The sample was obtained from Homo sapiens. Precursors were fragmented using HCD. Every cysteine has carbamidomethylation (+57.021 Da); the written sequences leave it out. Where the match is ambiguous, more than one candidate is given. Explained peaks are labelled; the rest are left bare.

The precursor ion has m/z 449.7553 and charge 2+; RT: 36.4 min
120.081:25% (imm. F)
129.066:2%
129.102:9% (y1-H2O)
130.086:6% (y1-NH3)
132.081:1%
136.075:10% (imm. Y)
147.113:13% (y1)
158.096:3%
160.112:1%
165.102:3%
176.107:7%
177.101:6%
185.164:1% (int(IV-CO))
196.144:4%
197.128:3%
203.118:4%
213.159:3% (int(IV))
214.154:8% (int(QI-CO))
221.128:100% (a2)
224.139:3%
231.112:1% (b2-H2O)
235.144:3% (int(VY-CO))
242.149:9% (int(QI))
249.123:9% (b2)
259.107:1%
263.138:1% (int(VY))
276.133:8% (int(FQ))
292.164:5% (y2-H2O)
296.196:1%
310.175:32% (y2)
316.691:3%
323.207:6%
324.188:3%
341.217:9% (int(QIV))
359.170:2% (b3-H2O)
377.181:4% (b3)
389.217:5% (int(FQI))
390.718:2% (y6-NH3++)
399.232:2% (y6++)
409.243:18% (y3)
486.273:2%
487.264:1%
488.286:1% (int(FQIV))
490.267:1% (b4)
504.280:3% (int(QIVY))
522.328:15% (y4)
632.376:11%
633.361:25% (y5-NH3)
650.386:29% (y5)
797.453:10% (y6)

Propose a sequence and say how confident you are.
TFQIVYK - 99%

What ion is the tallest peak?
m/z 221.128 is due to a2, that is, the first 2 residues (TF), charge 1+, minus CO.

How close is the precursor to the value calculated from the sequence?
By calculation the m/z is 449.7553, which means an error of 0.0 ppm.